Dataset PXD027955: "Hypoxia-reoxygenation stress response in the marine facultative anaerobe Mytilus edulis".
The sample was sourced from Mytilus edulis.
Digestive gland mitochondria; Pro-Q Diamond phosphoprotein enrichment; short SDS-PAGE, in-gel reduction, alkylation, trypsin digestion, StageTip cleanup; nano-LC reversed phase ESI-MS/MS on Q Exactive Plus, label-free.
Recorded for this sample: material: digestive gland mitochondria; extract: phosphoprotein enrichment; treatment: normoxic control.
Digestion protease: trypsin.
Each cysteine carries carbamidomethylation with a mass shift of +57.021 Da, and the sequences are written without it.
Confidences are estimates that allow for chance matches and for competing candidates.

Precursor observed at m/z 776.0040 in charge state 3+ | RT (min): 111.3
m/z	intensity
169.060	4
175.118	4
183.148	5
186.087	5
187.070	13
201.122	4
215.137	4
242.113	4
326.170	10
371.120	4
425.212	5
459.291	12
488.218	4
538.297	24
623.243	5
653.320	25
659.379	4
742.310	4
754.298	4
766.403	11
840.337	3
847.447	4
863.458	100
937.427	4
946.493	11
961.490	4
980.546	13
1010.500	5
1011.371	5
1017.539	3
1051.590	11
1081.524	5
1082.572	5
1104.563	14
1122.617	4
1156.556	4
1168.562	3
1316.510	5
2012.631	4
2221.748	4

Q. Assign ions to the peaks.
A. [(175.12, "y1 +R"), (425.21, "y3 +YS"), (538.30, "y4 +I"), (653.32, "y5 +D"), (766.40, "y6 +L"), (863.46, "y7 +P"), (1010.50, "y8 +M(ox)"), (1081.52, "y9 +A"), (1168.56, "y10 +S"), (187.07, "b2 +GE"), (1011.37, "b10"), (1316.51, "b13 +FSA"), (946.49, "y8-CH4SO"), (1104.56, "y10-CH4SO"), (169.06, "b2-H2O"), (371.12, "b4-H2O"), (242.11, "int PGS"), (326.17, "int PLD"), (623.24, "int PGSYM(ox)A")]

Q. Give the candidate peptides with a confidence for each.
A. GESDPGSYM(ox)AFSAM(ox)PLDIYSR [0.99]

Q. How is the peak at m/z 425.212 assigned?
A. That peak, m/z 425.212, is y3: the last 3 residues (YSR), charge 1+.

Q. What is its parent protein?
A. CD109 (MEDL_2887, A0A8S3PUP2), residues 603 to 623.

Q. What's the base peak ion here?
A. The peak at m/z 863.458 is the ion y7, which here means the last 7 residues (PLDIYSR), charge 1+.

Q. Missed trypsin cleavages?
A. No, none.